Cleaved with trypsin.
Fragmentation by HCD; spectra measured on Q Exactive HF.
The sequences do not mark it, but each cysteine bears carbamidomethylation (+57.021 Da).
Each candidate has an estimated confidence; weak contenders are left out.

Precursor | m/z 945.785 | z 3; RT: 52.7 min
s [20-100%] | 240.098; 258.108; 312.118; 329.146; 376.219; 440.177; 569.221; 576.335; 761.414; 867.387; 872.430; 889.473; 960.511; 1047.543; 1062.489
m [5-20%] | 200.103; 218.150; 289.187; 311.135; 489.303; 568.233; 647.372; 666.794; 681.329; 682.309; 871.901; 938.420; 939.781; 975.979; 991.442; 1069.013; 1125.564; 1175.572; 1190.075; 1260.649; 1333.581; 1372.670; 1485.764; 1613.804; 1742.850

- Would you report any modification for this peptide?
  Yes: cyclisation to pyroglutamate on the N-terminus.

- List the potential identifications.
  (pyro)-QAEQELADAHEQLNEVSAQNASISAAK
Estimated probability: 0.99

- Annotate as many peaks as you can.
  - y11, 1047.543
- y4, 376.219
- b5, 569.221
- y8, 761.414
- y10, 960.511
- y9, 889.473
- y6, 576.335
- AEQ internal, 329.146
- EQ internal, 258.108
- EQ-H2O internal, 240.098
- b3, 312.118
- b4, 440.177
- y19-NH3++, 975.979
- AQ internal, 200.103
- y14-NH3, 1372.670
- y7, 647.372
- prec-H2O+++, 939.781
- y15-NH3, 1485.764
- y21-NH3++, 1069.013
- y5, 489.303
- y2, 218.150
- b17++, 938.420
- y17-NH3, 1742.850
- y16-NH3, 1613.804
- y23-NH3++, 1190.075
- y3, 289.187
- b6, 682.309
- AEQ-H2O internal, 311.135